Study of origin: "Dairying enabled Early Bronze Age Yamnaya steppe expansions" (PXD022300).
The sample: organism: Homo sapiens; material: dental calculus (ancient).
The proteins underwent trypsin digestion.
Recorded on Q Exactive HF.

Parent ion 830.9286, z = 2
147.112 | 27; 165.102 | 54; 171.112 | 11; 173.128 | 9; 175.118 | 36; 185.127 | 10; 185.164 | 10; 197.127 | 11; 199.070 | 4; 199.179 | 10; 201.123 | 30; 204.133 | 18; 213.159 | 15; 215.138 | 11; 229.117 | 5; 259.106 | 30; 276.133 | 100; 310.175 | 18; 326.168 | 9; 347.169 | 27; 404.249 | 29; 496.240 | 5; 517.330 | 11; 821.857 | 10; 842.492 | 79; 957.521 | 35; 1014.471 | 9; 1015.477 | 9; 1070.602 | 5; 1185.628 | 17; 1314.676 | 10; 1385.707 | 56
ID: FQAEDIDPDIITVGK
Estimated confidence: almost certain, 99%
Other candidates: -
Modified residues: none
Elemental formula: C74H117N17O26
Explained intensity: 72%
Bonds covered: 10 of 14
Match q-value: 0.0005
Order not shown by the fragments: F1-Q2, P8-I10, T12-V13
Assignments: 147.112 y1, 204.133 y2, 404.249 y4, 517.330 y5, 842.492 y8, 957.521 y9, 1070.602 y10, 1185.628 y11, 1314.676 y12, 1385.707 y13, 276.133 b2, 347.169 b3, 259.106 b2-NH3, 173.128 TV-CO internal, 197.127 IT-H2O internal, 201.123 TV internal, 215.138 IT internal, 229.117 DI internal, 326.168 IDP internal